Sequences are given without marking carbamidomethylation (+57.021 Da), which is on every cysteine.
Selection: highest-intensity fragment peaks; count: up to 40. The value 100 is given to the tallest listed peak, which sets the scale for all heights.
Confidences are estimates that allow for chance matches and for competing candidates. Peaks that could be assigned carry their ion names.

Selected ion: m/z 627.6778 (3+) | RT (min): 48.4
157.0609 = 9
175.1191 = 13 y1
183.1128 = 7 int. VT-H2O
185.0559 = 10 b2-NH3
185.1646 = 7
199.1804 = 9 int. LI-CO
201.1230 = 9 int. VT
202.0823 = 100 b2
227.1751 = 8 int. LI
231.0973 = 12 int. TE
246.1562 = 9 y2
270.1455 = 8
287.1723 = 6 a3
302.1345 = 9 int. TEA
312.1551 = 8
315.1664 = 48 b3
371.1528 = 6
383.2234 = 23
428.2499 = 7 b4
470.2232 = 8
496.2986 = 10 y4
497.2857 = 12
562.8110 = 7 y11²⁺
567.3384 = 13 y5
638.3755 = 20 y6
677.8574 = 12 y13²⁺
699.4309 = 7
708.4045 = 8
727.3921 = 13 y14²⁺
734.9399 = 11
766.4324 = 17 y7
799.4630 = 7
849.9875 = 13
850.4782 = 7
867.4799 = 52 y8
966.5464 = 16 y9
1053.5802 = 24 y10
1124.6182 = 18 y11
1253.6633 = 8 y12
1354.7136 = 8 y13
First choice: SNLIVTEASVTQAALHAR, 99%
Modified residues: none; Precursor mass error: -0.0 ppm; Share of listed intensity explained: 78%; Backbone bonds with an ion: 15 of 17; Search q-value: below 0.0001; From protein: Glutamate-1-semialdehyde aminotransferase (Aminomutase), PLP-dependent (FRAAL6024, Q0RD26); Position in protein: 2-19; Observed mass: 1880.012 Da

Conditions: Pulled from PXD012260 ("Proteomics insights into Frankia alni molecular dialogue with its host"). Sampled organism(s): Frankia alni ACN14a. Experimental condition: strain: ACN14a. The proteins underwent trypsin digestion. The instrument used was Q Exactive.